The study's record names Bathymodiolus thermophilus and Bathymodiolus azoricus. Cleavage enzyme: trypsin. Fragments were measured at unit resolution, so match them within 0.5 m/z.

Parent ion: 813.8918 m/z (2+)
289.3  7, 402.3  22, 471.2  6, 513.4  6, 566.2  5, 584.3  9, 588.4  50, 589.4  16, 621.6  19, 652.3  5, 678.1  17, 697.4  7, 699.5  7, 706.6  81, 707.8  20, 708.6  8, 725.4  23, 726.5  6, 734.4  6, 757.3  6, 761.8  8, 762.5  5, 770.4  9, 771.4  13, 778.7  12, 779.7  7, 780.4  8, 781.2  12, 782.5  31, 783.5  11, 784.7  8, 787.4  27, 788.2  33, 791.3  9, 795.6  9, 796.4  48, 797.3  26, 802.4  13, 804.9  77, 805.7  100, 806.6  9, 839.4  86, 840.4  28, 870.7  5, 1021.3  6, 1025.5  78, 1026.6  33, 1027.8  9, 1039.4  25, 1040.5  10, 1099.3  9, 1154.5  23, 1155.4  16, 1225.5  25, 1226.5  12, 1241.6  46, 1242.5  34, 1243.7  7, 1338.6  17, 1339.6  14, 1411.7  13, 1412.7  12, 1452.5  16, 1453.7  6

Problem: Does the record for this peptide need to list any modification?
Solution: None.

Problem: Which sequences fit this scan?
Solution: SQGLSEWGGHWLNR - 99%

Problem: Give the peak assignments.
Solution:
m/z 289.3: y2
m/z 402.3: y3
m/z 588.4: y4
m/z 725.4: y5
m/z 782.5: y6
m/z 839.4: y7
m/z 1025.5: y8
m/z 513.4: y8(2+)
m/z 1154.5: y9
m/z 1241.6: y10
m/z 621.6: y10(2+)
m/z 678.1: y11(2+)
m/z 1411.7: y12
m/z 706.6: y12(2+)
m/z 1039.4: b10
m/z 1225.5: b11
m/z 1338.6: b12
m/z 1452.5: b13
m/z 697.4: y12-H2O(2+)
m/z 584.3: b6-H2O
m/z 1021.3: b10-H2O
m/z 770.4: b7-H2O or y13(2+)
m/z 804.9: parent-H2O(2+)
m/z 589.4: y4+i
m/z 726.5: y5+i
m/z 783.5: y6+i
m/z 840.4: y7+i
m/z 1026.6: y8+i
m/z 1040.5: b10+i
m/z 1155.4: y9+i
m/z 1226.5: b11+i
m/z 1242.5: y10+i
m/z 1339.6: b12+i
m/z 1412.7: y12+i
m/z 1453.7: b13+i